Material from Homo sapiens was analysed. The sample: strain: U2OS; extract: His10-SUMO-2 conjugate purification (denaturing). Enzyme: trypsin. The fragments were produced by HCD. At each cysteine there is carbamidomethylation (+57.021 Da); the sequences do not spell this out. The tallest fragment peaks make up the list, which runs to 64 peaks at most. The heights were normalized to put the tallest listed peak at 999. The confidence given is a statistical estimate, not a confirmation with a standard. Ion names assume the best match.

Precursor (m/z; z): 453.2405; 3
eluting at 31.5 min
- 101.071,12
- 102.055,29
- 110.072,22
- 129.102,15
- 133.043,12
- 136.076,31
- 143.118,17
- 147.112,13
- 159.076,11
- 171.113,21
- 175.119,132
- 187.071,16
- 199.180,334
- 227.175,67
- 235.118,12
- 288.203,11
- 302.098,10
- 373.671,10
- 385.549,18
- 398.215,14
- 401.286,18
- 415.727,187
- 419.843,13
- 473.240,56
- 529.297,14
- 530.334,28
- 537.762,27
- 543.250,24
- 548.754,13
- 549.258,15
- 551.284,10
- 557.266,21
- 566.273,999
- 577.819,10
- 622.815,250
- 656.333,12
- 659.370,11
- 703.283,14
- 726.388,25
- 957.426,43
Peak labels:
  175.119 y1 +R
  415.727 y7++
  473.240 y8++ +D
  537.762 y9++ +E
  566.273 y10++ +G
  622.815 y11++ +I
  227.175 b2 +II
  726.388 y6-NH3
  557.266 y10-H2O++
  199.180 a2
  143.118 internal IG-CO
  159.076 internal GE-CO
  171.113 internal IG
  187.071 internal GE
  302.098 internal GED
  102.055 E immonium
Interpretation: IIGEDSPSRLDR (prob. 99%)
Mods: none
Matched intensity: 85%
Taxon: Homo sapiens
Precursor neutral mass: 1356.700 Da